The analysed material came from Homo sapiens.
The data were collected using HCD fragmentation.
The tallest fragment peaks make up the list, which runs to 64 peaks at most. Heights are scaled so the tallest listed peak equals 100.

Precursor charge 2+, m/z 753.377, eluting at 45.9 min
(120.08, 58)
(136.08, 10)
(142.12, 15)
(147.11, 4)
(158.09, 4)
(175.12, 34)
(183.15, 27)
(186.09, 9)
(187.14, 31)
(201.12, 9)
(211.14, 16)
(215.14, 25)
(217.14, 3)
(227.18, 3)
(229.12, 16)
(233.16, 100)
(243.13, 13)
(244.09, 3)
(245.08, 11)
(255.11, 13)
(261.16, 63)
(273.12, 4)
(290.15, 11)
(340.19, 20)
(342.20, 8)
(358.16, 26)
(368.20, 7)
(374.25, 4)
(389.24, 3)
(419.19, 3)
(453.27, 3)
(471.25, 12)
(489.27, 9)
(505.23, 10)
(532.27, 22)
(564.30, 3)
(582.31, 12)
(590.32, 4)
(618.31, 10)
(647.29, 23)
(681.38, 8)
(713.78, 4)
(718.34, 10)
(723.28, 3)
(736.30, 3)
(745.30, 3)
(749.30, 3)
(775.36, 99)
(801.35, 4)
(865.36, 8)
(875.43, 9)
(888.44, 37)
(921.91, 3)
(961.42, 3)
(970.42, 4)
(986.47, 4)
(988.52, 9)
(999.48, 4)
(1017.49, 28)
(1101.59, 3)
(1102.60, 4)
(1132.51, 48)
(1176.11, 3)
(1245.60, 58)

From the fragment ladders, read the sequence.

The neutral mass is 1504.739 Da for the 2+ precursor at m/z 753.377.

y series | from C-terminus | start H2O + H+ (19.018):
y1 175.12: +156.10 = R
y2 290.15: +115.03 = D
y3 419.19: +129.04 = E
y4 532.27: +113.08 = L/I
y5 647.29: +115.02 = D
y6 718.34: +71.05 = A
y7 775.36: +57.02 = G
y8 888.44: +113.08 = L/I
y9 1017.49: +129.05 = E
y10 1132.51: +115.02 = D
y11 1245.60: +113.09 = L/I
What remains between the final y ion and the whole peptide (MH+)? 260.15 = a gap (could be F + L/I, in either order)

Here is the b series, read from the N-terminus and starting from a proton (1.007):
b2 261.16: +260.15 = a gap (could be F + L/I, in either order)
b3 374.25: +113.09 = L/I
b4 489.27: +115.02 = D
b5 618.31: +129.04 = E

These steps get as far as <260.15>LDELGADLEDR, leaving the gaps open. L stands for leucine or isoleucine, which have the same mass.

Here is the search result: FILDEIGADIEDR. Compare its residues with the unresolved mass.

FI accounts for the 260.15 gap (calc. 260.152).
The peptide's calculated mass is 1504.741 Da.

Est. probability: 99%
Peaks accounted for:
y1: 175.12
y2: 290.15
y3: 419.19
y4: 532.27
y5: 647.29
y6: 718.34
y7: 775.36
y8: 888.44
y9: 1017.49
y10: 1132.51
y11: 1245.60
b2: 261.16
b3: 374.25
b4: 489.27
b5: 618.31
y1-NH3: 158.09
y2-NH3: 273.12
y9-H2O: 999.48
a2: 233.16
a5: 590.32
internal LD-CO: 201.12
internal EI-CO: 215.14
internal IL: 227.18
internal LD: 229.12
internal EI: 243.13
internal GAD: 244.09
internal DE: 245.08
internal ILD: 342.20
internal LDE: 358.16
internal ILDE: 471.25
imm F: 120.08